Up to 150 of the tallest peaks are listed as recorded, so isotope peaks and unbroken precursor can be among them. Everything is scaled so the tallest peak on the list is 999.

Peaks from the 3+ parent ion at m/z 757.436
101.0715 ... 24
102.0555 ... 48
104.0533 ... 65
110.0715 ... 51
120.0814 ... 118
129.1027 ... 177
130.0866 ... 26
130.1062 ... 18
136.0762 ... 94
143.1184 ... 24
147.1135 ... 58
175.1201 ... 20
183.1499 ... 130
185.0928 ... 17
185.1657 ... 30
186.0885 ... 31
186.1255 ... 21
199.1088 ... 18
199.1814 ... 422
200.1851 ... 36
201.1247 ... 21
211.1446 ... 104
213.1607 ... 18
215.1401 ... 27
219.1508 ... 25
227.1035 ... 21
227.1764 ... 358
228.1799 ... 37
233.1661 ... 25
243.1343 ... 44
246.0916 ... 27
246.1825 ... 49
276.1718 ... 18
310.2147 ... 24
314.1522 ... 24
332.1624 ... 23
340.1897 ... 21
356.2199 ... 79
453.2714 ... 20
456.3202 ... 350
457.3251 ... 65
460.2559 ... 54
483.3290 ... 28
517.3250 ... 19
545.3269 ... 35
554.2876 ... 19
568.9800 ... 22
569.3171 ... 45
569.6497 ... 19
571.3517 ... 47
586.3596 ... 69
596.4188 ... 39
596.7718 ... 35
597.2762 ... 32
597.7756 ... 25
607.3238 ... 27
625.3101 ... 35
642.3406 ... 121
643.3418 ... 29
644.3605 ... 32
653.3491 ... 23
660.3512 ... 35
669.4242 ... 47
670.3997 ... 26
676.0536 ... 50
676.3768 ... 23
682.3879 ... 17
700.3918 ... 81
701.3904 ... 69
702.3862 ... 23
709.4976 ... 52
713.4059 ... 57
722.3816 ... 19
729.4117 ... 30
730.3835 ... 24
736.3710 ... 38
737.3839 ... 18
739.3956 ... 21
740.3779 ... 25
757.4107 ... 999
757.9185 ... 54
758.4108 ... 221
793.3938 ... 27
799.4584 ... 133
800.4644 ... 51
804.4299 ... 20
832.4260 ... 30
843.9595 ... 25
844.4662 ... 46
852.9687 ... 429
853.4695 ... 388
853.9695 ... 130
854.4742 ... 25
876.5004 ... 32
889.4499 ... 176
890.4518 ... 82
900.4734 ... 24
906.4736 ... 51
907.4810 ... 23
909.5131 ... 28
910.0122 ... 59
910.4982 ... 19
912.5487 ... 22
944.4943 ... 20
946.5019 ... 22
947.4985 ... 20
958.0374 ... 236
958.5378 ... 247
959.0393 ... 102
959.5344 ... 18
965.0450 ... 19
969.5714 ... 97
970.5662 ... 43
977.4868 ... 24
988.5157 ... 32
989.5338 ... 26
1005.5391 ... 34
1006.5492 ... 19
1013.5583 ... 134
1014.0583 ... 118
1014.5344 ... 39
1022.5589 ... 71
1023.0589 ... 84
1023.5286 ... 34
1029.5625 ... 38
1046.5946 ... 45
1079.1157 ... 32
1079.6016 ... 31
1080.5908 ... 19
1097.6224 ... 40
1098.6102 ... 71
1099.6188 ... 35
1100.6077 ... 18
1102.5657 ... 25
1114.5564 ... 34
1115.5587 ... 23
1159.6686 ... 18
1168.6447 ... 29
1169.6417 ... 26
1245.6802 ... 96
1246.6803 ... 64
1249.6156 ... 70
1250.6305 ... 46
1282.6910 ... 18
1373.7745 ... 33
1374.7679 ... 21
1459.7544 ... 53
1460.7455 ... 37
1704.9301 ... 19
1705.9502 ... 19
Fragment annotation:
ion	m/z
Imm-E	102.0555
Imm-F	120.0814
y1-H2O	129.1027
y1-NH3	130.0866
y1-H2O isotope	130.1062
y1	147.1135
internal-PL-CO	183.1499
internal-PS	185.0928
internal-IV-CO	185.1657
internal-EP-CO	199.1088
a2	199.1814
a2 isotope	200.1851
internal-PL	211.1446
internal-IV	213.1607
internal-LE-CO	215.1401
internal-EP	227.1035
b2	227.1764
b2 isotope	228.1799
internal-LE	243.1343
y2	246.1825
internal-FK	276.1718
internal-PLV	310.2147
internal-PSF-H2O	314.1522
internal-PSF	332.1624
internal-LEP	340.1897
b3	356.2199
b4	453.2714
y4	456.3202
y4 isotope	457.3251
internal-PSFK	460.2559
y5	571.3517
internal-PSFKF	607.3238
internal-PLPSFK	670.3997
y6	700.3918
y6 isotope	701.3904
internal-PSFKFE	736.3710
y7	799.4584
y7 isotope	800.4644
y15-H2O 2+	843.9595
y15-H2O 2+ isotope	844.4662
y15 2+	852.9687
y15 2+ isotope	853.4695
y15 2+ 2nd isotope	853.9695
y15 2+ 3rd isotope	854.4742
y16 2+	909.5131
y16 2+ isotope	910.0122
y8	912.5487
y17 2+	958.0374
y17 2+ isotope	958.5378
y17 2+ 2nd isotope	959.0393
y17 2+ 3rd isotope	959.5344
y9	969.5714
y9 isotope	970.5662
y18-H2O 2+	1013.5583
y18-H2O 2+ isotope	1014.0583
y18 2+	1022.5589
y18 2+ isotope	1023.0589
y10-H2O	1080.5908
y10	1098.6102
y10 isotope	1099.6188
y11	1245.6802
y11 isotope	1246.6803
y12	1373.7745
y12 isotope	1374.7679
y15	1704.9301
Best candidate: ILEPLPSFKFEGIVEDPLVK 0.99
Mods: none
Formula: C109H172N22O30
Explained intensity: 57%
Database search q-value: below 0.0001
Protein match: Tungsten-containing formylmethanofuran dehydrogenase 2 subunit C (fwdC, P0CW43)
Location: 212-231
Protein's organism: Methanococcus maripaludis
Stretches of unproven order: P6-F8, P17-L18

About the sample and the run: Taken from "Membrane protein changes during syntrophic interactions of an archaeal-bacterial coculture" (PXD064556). Species listed for the study: Nitratidesulfovibrio vulgaris str. Hildenborough and Methanococcus maripaludis S2. Sample details: material: whole cells; medium: CCMA medium, anaerobic, 37 °C; time: stationary phase. Digestion of the proteins employed trypsin. The measurements used Orbitrap Exploris 480 as the mass spectrometer and HCD for fragmentation.